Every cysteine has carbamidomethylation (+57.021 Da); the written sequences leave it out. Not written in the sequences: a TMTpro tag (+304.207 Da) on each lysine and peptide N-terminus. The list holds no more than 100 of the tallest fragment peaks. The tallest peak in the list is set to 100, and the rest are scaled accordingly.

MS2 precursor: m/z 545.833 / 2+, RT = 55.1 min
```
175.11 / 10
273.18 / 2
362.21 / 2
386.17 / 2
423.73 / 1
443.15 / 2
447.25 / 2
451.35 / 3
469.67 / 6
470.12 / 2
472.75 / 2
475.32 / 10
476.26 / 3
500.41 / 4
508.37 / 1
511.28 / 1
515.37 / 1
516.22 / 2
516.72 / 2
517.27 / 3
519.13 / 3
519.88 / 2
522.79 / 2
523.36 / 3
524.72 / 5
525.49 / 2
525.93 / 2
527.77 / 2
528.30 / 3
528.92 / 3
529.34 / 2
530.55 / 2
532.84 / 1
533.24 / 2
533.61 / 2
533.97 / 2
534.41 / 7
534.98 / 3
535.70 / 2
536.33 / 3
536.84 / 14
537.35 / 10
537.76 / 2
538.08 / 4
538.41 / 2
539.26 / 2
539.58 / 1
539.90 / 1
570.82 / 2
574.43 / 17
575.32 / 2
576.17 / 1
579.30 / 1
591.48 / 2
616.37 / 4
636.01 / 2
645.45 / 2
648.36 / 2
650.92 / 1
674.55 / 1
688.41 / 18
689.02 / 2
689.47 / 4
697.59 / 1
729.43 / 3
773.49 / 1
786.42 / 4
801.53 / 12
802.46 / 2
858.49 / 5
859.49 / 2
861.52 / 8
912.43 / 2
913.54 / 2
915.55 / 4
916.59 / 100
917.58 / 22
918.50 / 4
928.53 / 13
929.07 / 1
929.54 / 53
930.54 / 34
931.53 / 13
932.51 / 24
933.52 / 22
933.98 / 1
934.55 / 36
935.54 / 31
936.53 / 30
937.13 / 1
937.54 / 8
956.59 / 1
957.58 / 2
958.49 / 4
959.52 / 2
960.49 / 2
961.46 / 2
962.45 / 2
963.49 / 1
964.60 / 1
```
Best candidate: GLVNLDR
Estimated confidence: 0.99
Modifications: only the fixed ones | Elemental formula: C41[13C]7H84N12[15N]2O14 | Calculated monoisotopic mass: 1089.6467 Da | Intensity explained: 34% | Cleavages seen: 6 of 6 | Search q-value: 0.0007 | Precursor neutral mass: 1089.651 Da | Stretches of unproven order: none
Peak annotations: 175.11 = y1; 517.27 = y4; 616.37 = y5; 729.43 = y6; 362.21 = b1; 475.32 = b2; 574.43 = b3; 688.41 = b4; 801.53 = b5; 916.59 = b6; 273.18 = y2-NH3; 536.84 = precursor-H2O²⁺; 476.26 = b2 M+1; 575.32 = b3 M+1; 802.46 = b5 M+1; 917.58 = b6 M+1

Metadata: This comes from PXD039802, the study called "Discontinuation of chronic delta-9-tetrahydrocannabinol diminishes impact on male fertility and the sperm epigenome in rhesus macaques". Sample from Macaca mulatta. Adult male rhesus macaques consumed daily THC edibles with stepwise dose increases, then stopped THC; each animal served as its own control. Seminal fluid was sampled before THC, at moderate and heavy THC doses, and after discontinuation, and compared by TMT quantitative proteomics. Experimental condition: run type: fraction series; material: seminal fluid; mixed conditions: pre-THC, moderate THC, heavy THC and post-discontinuation samples plus pooled reference. The proteins had been digested by trypsin. For these measurements the instrument was Orbitrap Fusion. Fragment tolerance: 0.5 m/z.